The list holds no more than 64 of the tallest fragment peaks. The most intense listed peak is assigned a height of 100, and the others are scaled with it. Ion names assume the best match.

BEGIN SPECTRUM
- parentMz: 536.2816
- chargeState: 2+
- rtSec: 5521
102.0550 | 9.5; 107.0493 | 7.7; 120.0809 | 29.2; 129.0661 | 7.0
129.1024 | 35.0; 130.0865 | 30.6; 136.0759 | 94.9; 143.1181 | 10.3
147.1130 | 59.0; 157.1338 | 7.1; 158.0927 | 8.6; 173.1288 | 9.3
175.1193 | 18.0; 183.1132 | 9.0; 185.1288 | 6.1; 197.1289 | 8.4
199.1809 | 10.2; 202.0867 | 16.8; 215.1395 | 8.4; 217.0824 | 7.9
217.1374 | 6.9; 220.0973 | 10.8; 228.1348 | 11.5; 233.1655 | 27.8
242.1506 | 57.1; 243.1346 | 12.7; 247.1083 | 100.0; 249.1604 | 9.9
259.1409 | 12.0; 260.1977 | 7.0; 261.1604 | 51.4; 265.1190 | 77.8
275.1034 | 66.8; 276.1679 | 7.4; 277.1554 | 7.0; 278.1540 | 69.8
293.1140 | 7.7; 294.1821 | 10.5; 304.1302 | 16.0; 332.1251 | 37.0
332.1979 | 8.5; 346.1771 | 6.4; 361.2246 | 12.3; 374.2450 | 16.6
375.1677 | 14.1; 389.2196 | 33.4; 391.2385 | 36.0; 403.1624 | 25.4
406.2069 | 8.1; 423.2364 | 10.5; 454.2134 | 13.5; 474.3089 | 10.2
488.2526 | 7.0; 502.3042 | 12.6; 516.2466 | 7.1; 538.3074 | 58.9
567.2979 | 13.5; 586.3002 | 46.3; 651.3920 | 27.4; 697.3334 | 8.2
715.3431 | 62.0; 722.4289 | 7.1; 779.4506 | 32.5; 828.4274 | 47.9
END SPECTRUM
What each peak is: a1 102.0550 | F immonium 120.0809 | y1-H2O 129.1024 | y1-NH3 130.0865 | Y immonium 136.0759 | y1 147.1130 | int(AI-CO) 157.1338 | int(AI) 185.1288 | int(IF-CO) 233.1655 | int(IF) 261.1604 | a2 265.1190 | b2-H2O 275.1034 | y2 278.1540 | b2 293.1140 | b3-H2O 332.1251 | int(AIF) 332.1979 | int(IFL) 374.2450 | int(GAIF) 389.2196 | y3 391.2385 | b4-H2O 403.1624 | b5-H2O 516.2466 | y4 538.3074 | y5 651.3920 | y6 722.4289 | y7 779.4506
What it could be:
  EYGAIFLMK | 99%
Modifications: none; Formula: C51H78N10O13S; Precursor error: +1.5 ppm; Bond coverage: 7 of 8; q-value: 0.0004; Source protein: Aspartate--ammonia ligase (asnA, P58824); Residues whose order the peaks leave open: E1-Y2
Another precursor seems to contribute: AGIIEYFTR, charge 2, m/z 535.29; its peaks: b2 129.0661 | y1 175.1193 | b3 242.1506 | y2 276.1679 | y3 423.2364 | y4 586.3002 | y5 715.3431 | y6 828.4274

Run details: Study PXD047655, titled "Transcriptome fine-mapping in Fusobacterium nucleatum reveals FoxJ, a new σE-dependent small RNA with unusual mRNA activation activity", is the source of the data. The sample was prepared from Fusobacterium nucleatum subsp. nucleatum ATCC 23726. Sample details: strain: ATCC 23726; material: cells; genome: NZ_CP028109.1. Proteolysis: trypsin. These are HCD spectra acquired on Orbitrap Fusion.